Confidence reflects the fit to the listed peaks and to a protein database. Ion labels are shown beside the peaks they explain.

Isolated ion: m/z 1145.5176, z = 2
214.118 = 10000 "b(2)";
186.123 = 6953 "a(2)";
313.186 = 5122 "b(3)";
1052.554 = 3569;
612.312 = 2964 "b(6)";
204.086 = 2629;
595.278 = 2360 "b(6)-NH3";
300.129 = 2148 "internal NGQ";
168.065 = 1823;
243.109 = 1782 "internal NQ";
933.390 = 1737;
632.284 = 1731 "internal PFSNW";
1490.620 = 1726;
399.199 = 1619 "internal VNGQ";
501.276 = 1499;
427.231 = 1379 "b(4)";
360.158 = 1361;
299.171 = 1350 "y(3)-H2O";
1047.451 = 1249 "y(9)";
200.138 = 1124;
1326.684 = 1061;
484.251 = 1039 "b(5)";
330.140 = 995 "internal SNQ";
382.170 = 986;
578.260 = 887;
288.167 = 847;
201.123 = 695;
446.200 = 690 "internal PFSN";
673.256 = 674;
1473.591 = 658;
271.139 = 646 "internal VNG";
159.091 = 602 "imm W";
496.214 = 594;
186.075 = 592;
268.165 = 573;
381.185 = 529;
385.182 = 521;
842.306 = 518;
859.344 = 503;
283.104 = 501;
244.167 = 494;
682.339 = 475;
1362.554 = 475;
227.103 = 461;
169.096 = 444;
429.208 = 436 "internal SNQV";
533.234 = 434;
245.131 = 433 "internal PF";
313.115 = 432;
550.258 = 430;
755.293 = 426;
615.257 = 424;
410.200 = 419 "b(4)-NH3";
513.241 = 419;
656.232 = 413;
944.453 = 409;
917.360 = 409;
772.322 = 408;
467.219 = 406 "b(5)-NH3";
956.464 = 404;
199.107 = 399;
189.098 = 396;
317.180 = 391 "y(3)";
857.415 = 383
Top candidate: NVVNGQPFSNWWDNNSNQVA
Chance of being right: 0.90
Close rivals: -
PTMs: none | Precursor error: +0.3 ppm | Explained intensity: 57% | Bonds covered: 7 of 19 | Measured neutral mass: 2289.021 Da | Termini: one end was not made by the enzyme | Order taken from the database: N1-V2, P7-W11, W12-N17, Q18-A20

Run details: Organism: Mus musculus. Conditions of this sample: strain: NOD; material: pancreatic islets. Proteolysis was carried out with trypsin. The instrument in this experiment was timsTOF. Peaks come from MaxQuant's processed lists, in which most multiply charged fragments are given as 1+.